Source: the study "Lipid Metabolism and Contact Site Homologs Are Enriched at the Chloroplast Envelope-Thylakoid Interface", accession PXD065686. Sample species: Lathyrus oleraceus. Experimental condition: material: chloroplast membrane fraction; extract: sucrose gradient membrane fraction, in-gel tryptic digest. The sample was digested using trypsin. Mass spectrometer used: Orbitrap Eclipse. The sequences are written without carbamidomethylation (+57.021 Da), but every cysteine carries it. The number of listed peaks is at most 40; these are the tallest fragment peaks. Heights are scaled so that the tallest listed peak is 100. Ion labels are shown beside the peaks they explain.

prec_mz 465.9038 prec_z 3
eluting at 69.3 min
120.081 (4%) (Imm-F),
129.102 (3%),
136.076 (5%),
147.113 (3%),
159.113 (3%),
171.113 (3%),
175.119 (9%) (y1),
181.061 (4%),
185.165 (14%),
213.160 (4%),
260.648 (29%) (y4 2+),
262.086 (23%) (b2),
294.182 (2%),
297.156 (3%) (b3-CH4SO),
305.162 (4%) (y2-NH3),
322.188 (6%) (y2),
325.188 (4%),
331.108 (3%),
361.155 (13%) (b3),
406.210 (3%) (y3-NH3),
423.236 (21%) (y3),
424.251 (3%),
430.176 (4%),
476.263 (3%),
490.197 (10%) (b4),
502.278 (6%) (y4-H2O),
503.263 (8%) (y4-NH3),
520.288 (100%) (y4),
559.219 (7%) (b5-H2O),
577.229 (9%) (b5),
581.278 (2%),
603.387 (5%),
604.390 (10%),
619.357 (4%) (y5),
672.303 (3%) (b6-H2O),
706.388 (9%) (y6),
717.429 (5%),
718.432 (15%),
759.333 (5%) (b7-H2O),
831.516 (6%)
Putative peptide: NM[+15.9949]VESLSVPTFR
Posterior probability: 99%
Competing matches: n/a
Mods: oxidation on M2; Chemical formula: C60H98N16O20S; Monoisotopic mass: 1394.6864 Da; Explained intensity: 73%; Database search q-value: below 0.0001; Source protein: Dihydrolipoamide acetyltransferase component of pyruvate dehydrogenase complex (KIW84_066128, A0A9D4WGX6); Protein's organism: Pisum sativum; Neutral mass: 1394.690 Da; Residues the ladder does not order: N1-M2